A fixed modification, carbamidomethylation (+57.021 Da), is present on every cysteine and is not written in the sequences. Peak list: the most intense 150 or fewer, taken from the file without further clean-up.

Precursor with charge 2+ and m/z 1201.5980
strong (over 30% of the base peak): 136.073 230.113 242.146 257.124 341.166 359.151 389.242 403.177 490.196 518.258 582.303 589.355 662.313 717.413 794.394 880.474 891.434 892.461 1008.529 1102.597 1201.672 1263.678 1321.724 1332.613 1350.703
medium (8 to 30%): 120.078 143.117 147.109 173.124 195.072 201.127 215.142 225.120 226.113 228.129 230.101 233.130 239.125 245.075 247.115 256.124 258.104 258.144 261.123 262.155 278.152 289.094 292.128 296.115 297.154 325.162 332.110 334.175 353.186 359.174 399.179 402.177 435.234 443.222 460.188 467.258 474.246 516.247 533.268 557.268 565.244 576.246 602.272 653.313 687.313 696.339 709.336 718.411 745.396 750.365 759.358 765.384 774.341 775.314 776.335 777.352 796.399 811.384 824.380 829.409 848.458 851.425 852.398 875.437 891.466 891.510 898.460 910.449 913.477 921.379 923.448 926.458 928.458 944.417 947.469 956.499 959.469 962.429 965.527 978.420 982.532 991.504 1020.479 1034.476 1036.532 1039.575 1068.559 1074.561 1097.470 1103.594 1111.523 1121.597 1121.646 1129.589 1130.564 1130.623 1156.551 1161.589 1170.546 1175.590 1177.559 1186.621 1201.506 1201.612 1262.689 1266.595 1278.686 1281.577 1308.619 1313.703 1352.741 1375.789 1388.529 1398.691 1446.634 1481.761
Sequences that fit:
* TQELQASYCSLLQYQSILEK - probable, 90%
PTMs: only the fixed ones
Elemental formula: C105H168N26O36S
Theoretical neutral mass: 2401.1835 Da
Explained intensity: 21%
Bond coverage: 10 of 19
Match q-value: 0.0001
Protein match: Polyamine-modulated factor 1-binding protein 1 (Pmfbp1, Q9WVQ0)
Position in protein: 115-134
Order taken from the database: T1-Q2, L4-Y8, S10-L11, S16-I17, L18-K20
Fragment matches: [(136.07, "imm(Y)"), (230.11, "b2+"), (258.14, "y2-H2O+"), (359.15, "b3+"), (389.24, "y3+"), (533.27, "int(LQYQ)"), (589.36, "y5+"), (653.31, "b6-H2O+"), (717.41, "y6+"), (718.41, "y6+ iso1"), (880.47, "y7+"), (991.50, "y8-NH3+"), (1008.53, "y8+"), (1121.60, "y9+"), (1281.58, "b11+"), (1321.72, "y11+"), (1481.76, "y12+")]

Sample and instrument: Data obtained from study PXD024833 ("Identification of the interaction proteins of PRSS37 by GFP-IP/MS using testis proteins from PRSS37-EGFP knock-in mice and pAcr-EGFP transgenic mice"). organism=Mus musculus. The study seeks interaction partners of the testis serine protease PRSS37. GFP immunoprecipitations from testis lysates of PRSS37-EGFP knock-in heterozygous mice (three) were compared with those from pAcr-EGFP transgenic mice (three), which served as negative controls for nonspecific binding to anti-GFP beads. Recorded for this sample: material: testis; genotype: PRSS37-EGFP knock-in heterozygous; extract: anti-GFP immunoprecipitation. Proteolysis was carried out with trypsin. Run on TripleTOF 5600.